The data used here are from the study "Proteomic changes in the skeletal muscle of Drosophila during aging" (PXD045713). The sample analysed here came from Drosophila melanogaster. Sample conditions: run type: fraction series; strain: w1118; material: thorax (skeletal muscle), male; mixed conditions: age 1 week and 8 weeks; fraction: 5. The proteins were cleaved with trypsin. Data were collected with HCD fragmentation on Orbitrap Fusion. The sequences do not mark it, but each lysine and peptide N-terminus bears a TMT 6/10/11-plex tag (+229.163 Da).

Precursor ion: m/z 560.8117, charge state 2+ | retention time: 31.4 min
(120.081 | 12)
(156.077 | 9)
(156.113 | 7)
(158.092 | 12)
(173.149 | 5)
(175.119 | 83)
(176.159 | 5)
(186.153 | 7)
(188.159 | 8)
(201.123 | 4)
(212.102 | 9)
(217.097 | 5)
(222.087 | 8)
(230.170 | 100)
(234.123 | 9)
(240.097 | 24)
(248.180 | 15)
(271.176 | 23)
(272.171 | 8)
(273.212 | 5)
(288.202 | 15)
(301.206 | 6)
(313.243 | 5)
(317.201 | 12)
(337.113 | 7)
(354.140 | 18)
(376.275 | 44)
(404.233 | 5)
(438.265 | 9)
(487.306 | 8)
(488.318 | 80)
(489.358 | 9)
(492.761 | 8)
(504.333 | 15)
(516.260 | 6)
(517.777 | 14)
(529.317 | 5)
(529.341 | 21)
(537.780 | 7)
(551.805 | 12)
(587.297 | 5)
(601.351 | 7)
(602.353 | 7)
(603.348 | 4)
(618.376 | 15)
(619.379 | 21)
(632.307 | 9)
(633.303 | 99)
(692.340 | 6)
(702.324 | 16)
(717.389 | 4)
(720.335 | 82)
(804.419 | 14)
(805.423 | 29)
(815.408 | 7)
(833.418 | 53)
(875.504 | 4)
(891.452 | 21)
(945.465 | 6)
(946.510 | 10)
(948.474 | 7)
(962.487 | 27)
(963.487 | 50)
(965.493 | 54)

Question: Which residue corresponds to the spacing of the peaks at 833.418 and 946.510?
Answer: The observed gap, 113.092, agrees with the residue mass of leucine or isoleucine (L/I), 113.084.

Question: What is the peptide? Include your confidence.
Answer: SSNDSIIR - 99%

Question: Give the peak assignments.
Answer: 230.17 (whole tag), 633.30 (b4), 175.12 (y1), 720.34 (b5), 488.32 (y4), 833.42 (b6), 805.42 (a6), 271.18 (y2-NH3), 702.32 (b5-H2O), 288.20 (y2), 804.42 (y7), 158.09 (y1-NH3), 317.20 (b1), 551.81 (precursor-H2O++), 946.51 (b7), 815.41 (b6-H2O), 692.34 (a5), 404.23 (b2), 717.39 (y6), 603.35 (y5), 201.12 (internal SI)

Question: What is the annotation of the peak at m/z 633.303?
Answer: It is b4 at m/z 633.303: the first 4 residues (SSND), charge 1+.